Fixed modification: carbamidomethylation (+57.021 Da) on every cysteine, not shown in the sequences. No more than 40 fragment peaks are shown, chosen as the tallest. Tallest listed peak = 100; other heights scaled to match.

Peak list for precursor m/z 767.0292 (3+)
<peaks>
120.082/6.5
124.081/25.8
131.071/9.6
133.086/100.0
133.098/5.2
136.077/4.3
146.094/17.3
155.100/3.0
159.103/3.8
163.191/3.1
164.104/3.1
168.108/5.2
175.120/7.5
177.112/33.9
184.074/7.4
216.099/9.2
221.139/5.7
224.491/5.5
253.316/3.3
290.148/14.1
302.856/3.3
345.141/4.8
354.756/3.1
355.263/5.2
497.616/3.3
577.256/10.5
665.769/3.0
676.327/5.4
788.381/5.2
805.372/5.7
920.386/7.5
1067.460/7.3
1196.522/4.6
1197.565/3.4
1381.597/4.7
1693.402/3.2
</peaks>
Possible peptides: {"NTEISFILGQEFDEVTADDR": "99%"}
Modifications: none; Molecular formula: C99H151N25O38; Calculated mass: 2298.0652 Da; Precursor mass error: +0.3 ppm; Backbone bonds with an ion: 11 of 19; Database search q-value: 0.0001; Protein: Fatty acid-binding protein, adipocyte (FABP4, P15090); Neutral mass: 2298.066 Da; Order not fixed by the main ion series: N1-T2, I4-L8, G9-Q10, T16-D18
Peak identities: {"175.120": "y1", "290.148": "y2", "577.256": "y5", "676.327": "y6", "805.372": "y7", "920.386": "y8", "1067.460": "y9", "1196.522": "y10", "1381.597": "y12", "216.099": "b2", "345.141": "b3", "788.381": "b7-NH3", "120.082": "imm(F)"}

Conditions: Material from Homo sapiens was analysed. The sample: material: subcutaneous abdominal adipose tissue; clinical group: morbid obesity; time: baseline (at surgery). Proteins were proteolysed with trypsin. Fragmentation was carried out by HCD, with Q Exactive HF as the instrument.